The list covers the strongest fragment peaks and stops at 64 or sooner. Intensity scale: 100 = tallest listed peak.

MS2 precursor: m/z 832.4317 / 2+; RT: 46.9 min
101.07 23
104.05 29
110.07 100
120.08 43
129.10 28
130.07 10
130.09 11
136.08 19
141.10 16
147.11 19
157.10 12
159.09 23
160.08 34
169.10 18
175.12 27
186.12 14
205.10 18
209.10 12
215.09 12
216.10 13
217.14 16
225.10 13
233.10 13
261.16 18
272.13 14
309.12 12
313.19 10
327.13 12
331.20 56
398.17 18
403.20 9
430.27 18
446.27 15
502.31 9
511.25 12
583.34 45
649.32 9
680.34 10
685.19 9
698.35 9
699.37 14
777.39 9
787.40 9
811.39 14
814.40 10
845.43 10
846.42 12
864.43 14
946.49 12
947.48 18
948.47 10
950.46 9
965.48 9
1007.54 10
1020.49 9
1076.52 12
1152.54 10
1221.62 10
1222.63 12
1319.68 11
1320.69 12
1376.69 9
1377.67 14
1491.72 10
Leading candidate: ENTALQTVDYVVPSK (prob. 0.90)
Formula: C73H118N18O26
Matched intensity: 23%
Bond coverage: 4 of 14
Protein: tRNA-dihydrouridine(20) synthase [NAD(P)+] (SMM1, P53720)
Taxon: Saccharomyces cerevisiae
Order taken from the database: E1-Q6, T7-V11, P13-S14
Peak identities:
101.07 23 immonium Q
104.05 29 ?
110.07 100 ?
120.08 43 ?
129.10 28 y(1)-18
130.07 10 ?
130.09 11 y(1)-17
136.08 19 immonium Y
141.10 16 ?
147.11 19 y(1)
157.10 12 ?
159.09 23 ?
160.08 34 ?
169.10 18 ?
175.12 27 ?
186.12 14 ?
205.10 18 ?
209.10 12 ?
215.09 12 ?
216.10 13 a(2)
217.14 16 ?
225.10 13 ?
233.10 13 ?
261.16 18 ?
272.13 14 ?
309.12 12 ?
313.19 10 y(3)-18
327.13 12 b(3)-18
331.20 56 y(3)
398.17 18 b(4)-18
403.20 9 ?
430.27 18 y(4)
446.27 15 ?
502.31 9 ?
511.25 12 b(5)-18
583.34 45 ?
649.32 9 ?
680.34 10 ?
685.19 9 ?
698.35 9 ?
699.37 14 ?
777.39 9 ?
787.40 9 ?
811.39 14 ?
814.40 10 ?
845.43 10 ?
846.42 12 ?
864.43 14 ?
946.49 12 ?
947.48 18 ?
948.47 10 ?
950.46 9 ?
965.48 9 ?
1007.54 10 y(9)
1020.49 9 ?
1076.52 12 ?
1152.54 10 ?
1221.62 10 ?
1222.63 12 ?
1319.68 11 ?
1320.69 12 ?
1376.69 9 ?
1377.67 14 ?
1491.72 10 ?

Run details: The sample is from Saccharomyces cerevisiae. Experimental condition: material: mitochondria; genotype: fmp40 deletion; method: Orbitrap Exploris 480, DDA positive mode. Proteins were proteolysed with trypsin. Spectra were acquired by HCD fragmentation.